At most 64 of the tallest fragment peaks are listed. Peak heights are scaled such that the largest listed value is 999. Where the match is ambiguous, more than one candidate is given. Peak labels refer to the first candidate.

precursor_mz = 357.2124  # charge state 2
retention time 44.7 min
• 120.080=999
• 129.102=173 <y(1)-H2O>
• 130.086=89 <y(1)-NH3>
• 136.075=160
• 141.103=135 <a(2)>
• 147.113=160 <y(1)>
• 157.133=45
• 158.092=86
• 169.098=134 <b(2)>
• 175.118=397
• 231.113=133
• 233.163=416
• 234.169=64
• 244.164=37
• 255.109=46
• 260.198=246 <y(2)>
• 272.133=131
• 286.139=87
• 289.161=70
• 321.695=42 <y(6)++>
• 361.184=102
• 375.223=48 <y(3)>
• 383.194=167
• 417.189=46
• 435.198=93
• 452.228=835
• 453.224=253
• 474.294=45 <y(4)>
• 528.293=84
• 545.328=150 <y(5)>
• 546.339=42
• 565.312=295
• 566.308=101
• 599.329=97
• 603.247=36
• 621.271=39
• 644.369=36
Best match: APAVDLK
Posterior probability: 99%
Not ruled out: none
Modifications: none | Theoretical neutral mass: 712.4119 Da | Matched intensity: 20% | Organism: Rattus norvegicus | Residues the ladder does not order: none

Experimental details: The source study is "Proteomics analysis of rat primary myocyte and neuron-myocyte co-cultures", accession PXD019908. Derived from Rattus norvegicus. The study asks how sympathetic neurons affect cardiomyocyte network dynamics and conduction, using neonatal rat cardiomyocyte monocultures and sympathetic stellate neuron–cardiomyocyte co-cultures. Label-free proteomics compared co-cultures with myocyte monocultures. Only the co-culture runs are in this set. The proteins were cleaved with trypsin. MS used: Q Exactive.